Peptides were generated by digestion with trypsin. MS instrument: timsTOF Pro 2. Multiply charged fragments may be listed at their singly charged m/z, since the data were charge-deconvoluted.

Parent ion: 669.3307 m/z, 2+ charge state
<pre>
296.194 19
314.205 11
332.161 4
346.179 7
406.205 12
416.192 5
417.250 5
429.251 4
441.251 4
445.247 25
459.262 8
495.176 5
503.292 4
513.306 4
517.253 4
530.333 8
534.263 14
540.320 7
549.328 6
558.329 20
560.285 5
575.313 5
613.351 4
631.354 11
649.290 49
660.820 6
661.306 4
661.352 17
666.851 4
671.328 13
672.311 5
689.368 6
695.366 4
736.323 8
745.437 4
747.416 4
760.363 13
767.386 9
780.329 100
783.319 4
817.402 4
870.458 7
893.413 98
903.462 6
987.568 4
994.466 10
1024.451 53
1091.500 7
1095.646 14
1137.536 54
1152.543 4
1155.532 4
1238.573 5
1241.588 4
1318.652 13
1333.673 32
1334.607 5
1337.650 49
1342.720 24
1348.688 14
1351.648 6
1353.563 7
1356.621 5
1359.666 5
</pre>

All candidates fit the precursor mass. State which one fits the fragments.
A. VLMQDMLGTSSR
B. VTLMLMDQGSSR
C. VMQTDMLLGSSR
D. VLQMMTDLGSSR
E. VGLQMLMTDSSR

B: VTLMLMDQGSSR.

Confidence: secure
Assigned peaks: b3-H2O+ at 296.194; b3+ at 314.205; y3-NH3+ at 332.161; int. TLM at 346.179; y4+ at 406.205; a4+ at 417.250; b4+ at 445.247; int. TLML at 459.262; a5+ at 530.333; y5+ at 534.263; b5-H2O+ at 540.320; b5+ at 558.329; y6+ at 649.290; prec-NH3++ at 660.820; b6+ at 689.368; y7+ at 780.329; y8+ at 893.413; y9+ at 1024.451; y10+ at 1137.536; y11+ at 1238.573; prec+ at 1337.650